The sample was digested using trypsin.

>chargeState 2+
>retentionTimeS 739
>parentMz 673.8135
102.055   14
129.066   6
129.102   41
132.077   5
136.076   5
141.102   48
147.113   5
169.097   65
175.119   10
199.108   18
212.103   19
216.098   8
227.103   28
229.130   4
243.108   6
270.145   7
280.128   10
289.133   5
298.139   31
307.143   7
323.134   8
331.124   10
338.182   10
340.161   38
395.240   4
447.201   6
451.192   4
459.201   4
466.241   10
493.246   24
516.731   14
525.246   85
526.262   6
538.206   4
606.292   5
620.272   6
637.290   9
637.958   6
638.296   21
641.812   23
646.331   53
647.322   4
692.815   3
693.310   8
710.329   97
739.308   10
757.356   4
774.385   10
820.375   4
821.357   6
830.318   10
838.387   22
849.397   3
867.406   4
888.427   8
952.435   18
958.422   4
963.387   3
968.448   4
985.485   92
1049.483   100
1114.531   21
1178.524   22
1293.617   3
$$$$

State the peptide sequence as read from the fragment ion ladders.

Precursor m/z 673.8135, charge 2+, neutral mass 1345.612 Da.

y-ion series, C-terminus onward, starting at 19.018 (water plus a proton):
y1 175.119: +156.101 = R
y2 338.182: +163.063 = Y
y3 466.241: +128.059 = Q
y5 710.329: +244.088 = a gap consistent with D + E, or M(+15.99) + P
y6 838.387: +128.058 = Q
y7 952.435: +114.048 = N
y8 1049.483: +97.048 = P
y9 1178.524: +129.041 = E
Subtracting the last y ion from MH+: 168.10 = a gap consistent with A + P

b series from the N-terminal end, starting value H+ (1.007):
b2 169.097: +168.090 = a gap consistent with A + P
b3 298.139: +129.042 = E
b? 637.290: +339.151 = an unassigned stretch

So far the sequence reads [168.090 Da]EPNQ[244.088 Da]QYR, with masses in place of the unread parts.

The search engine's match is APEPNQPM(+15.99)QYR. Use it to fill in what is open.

168.090: AP, 168.090 by calculation
244.088: PM(+15.99), 244.088 by calculation
Whole peptide: calculated 1345.608 Da, measured 1345.612.

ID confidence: secure, 99%
Explained peaks: 102.06 (imm(E)), 136.08 (imm(Y)), 141.10 (a2), 169.10 (b2), 175.12 (y1), 199.11 (internal PE-CO), 212.10 (internal PN), 227.10 (internal PE), 243.11 (internal NQ), 270.15 (a3), 280.13 (b3-H2O), 298.14 (b3), 338.18 (y2), 340.16 (internal PNQ), 466.24 (y3), 493.25 (y8-CH4SO^2), 516.73 (y8-NH3^2), 525.25 (y8^2), 606.29 (y10-CH4SO^2), 620.27 (b6-NH3), 637.29 (b6), 638.30 (y10^2), 641.81 (parent-CH4SO^2), 646.33 (y5-CH4SO), 710.33 (y5), 774.39 (y6-CH4SO), 821.36 (y6-NH3), 838.39 (y6), 888.43 (y7-CH4SO), 952.44 (y7), 985.49 (y8-CH4SO), 1049.48 (y8), 1114.53 (y9-CH4SO), 1178.52 (y9)